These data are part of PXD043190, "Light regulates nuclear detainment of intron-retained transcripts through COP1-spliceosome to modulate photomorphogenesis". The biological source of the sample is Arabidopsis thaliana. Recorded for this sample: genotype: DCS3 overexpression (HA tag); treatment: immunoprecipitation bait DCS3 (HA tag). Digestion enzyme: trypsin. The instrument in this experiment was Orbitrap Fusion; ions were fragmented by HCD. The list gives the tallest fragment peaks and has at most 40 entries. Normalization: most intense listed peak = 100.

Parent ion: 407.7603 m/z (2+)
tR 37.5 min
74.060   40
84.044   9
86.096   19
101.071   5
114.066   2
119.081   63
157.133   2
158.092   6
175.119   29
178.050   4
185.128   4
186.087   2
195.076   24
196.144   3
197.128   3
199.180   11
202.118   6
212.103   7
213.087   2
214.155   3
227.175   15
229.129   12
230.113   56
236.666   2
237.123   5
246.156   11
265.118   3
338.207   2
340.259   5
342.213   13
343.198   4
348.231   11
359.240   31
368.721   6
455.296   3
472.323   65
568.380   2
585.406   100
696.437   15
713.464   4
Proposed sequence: TQIILAR [confident, 98%]
Monoisotopic mass: 813.5072 Da; Precursor mass error: -1.5 ppm; Intensity explained: 78%; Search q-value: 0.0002; Measured neutral mass: 813.506 Da; Residues whose order the peaks leave open: none
What each peak is: 585.406 (y5) | 472.323 (y4) | 230.113 (b2) | 74.060 (a1) | 359.240 (y3) | 175.119 (y1) | 86.096 (Imm-L/I) | 227.175 (internal-II) | 696.437 (y6-NH3) | 342.213 (y3-NH3) | 229.129 (y2-NH3) | 246.156 (y2) | 199.180 (internal-II-CO) | 84.044 (Imm-Q-NH3) | 212.103 (b2-H2O) | 158.092 (y1-NH3) | 202.118 (a2) | 340.259 (internal-IIL) | 101.071 (Imm-Q) | 343.198 (b3) | 185.128 (internal-LA) | 713.464 (y6) | 455.296 (y4-NH3) | 568.380 (y5-NH3) | 236.666 (y4^2) | 157.133 (internal-LA-CO) | 213.087 (b2-NH3)